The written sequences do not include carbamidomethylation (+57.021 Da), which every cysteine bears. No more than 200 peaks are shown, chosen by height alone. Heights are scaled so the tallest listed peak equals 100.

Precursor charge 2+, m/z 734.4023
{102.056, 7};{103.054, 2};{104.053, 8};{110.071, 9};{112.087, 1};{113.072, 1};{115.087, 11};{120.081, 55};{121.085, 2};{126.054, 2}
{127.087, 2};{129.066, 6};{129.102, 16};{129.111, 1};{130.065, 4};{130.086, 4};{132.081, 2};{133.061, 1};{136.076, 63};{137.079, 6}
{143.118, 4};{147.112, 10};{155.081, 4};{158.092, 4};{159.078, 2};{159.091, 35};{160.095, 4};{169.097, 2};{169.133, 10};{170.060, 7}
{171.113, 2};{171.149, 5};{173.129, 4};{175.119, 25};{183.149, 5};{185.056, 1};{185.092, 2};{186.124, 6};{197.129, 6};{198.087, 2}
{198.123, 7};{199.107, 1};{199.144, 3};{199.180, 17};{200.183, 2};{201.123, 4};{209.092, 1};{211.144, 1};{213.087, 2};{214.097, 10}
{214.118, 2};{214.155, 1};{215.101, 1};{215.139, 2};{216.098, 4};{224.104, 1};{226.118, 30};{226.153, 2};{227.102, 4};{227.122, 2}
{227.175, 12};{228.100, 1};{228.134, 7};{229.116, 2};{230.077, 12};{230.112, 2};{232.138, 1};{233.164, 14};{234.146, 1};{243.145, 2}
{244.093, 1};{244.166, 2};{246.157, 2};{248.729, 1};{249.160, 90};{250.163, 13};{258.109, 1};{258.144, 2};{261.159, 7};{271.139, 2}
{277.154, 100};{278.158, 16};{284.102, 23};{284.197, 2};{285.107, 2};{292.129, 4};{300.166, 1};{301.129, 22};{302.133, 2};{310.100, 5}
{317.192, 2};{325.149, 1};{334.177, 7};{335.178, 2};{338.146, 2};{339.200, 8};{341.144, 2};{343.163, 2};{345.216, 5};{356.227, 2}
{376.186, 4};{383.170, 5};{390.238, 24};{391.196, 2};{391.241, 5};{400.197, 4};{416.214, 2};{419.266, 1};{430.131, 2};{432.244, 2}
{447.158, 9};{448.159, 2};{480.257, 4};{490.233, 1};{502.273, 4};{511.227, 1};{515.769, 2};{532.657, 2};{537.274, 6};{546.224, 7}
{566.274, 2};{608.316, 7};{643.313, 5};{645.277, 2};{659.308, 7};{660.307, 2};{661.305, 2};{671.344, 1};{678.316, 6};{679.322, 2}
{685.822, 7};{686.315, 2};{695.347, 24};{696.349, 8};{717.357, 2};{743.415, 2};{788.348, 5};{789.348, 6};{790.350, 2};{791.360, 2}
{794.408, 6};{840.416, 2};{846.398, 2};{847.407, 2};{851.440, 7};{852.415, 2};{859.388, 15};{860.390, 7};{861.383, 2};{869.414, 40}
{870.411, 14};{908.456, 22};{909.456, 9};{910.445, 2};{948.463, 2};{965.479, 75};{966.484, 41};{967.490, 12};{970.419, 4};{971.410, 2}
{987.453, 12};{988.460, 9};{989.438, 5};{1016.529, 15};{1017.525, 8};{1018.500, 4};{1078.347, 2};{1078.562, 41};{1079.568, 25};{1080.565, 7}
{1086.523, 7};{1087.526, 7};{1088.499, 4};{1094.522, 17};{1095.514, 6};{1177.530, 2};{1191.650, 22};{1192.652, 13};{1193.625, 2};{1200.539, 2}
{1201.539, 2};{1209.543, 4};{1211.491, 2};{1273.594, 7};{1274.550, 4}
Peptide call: YIILGGGVSAGYAAR
Confidence in the match: almost certain, 99%
Elemental formula: C67H106N18O19; Calculated monoisotopic mass: 1466.7882 Da; Precursor error: +1.3 ppm; Matched intensity: 50%
Fragment annotation: 175.119 [y1], 246.157 [y2], 317.192 [y3], 480.257 [y4], 537.274 [y5], 608.316 [y6], 695.347 [y7], 794.408 [y8], 851.440 [y9], 908.456 [y10], 965.479 [y11], 1078.562 [y12], 1191.650 [y13], 277.154 [b2], 390.238 [b3], 158.092 [y1-NH3], 300.166 [y3-NH3], 678.316 [y7-NH3], 948.463 [y11-NH3], 249.160 [a2], 129.066 [internal AG], 143.118 [internal LG-CO], 159.078 [internal SA], 171.113 [internal LG], 198.087 [internal SAG-H2O], 199.180 [internal II-CO], 214.118 [internal GGV], 216.098 [internal SAG], 227.175 [internal II], 228.134 [internal LGG], 258.144 [internal VSA], 271.139 [internal GGGV], 284.197 [internal ILG], 292.129 [internal AGY], 112.087 [imm R-NH3], 136.076 [imm Y], 137.079 [imm Y M+1], 200.183 [internal II-CO M+1], 250.163 [a2 M+1], 278.158 [b2 M+1], 391.241 [b3 M+1], 679.322 [y7-NH3 M+1], 696.349 [y7 M+1], 909.456 [y10 M+1], 966.484 [y11 M+1], 967.490 [y11 M+2], 1079.568 [y12 M+1], 1080.565 [y12 M+2], 1192.652 [y13 M+1]

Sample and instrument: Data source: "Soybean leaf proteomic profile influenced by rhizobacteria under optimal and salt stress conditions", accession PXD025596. Organism(s): Glycine max. Recorded for this sample: material: leaf; setting: growth chamber, vermiculite; time: 28 days after planting. Protease: trypsin. Recorded on Q Exactive HF.